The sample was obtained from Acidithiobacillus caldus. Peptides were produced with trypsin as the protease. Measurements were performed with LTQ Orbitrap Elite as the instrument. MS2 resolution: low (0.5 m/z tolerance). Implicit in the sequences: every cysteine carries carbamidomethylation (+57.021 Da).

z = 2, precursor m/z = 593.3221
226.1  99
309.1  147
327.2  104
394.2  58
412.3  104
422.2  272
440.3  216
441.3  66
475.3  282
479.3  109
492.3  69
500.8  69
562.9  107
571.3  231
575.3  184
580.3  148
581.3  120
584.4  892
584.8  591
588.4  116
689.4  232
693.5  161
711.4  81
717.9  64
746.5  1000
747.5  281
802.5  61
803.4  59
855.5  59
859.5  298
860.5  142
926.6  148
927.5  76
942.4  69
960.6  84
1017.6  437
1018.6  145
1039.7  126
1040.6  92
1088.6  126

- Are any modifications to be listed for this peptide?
  No, none.

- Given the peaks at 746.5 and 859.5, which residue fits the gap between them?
  Here the gap is 113.0, a match for leucine or isoleucine (L/I) with its residue mass of 113.1.

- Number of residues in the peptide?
  Number of residues: 11.

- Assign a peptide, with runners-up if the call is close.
  1. PAGTLGTLWNR	99%

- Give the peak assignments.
  475.3 y3
588.4 y4
689.4 y5
746.5 y6
859.5 y7
960.6 y8
1017.6 y9
1088.6 y10
226.1 b3
327.2 b4
440.3 b5
711.4 b8
571.3 y4-NH3
309.1 b4-H2O
422.2 b5-H2O
479.3 b6-H2O
580.3 b7-H2O
693.5 b8-H2O
412.3 a5
584.4 precursor-H2O++
441.3 b5 isotope
747.5 y6 isotope
860.5 y7 isotope
1018.6 y9 isotope

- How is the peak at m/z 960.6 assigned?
  m/z 960.6: y8, the last 8 residues (TLGTLWNR), charge 1+.

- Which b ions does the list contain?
  b3, b4, b5 and b8.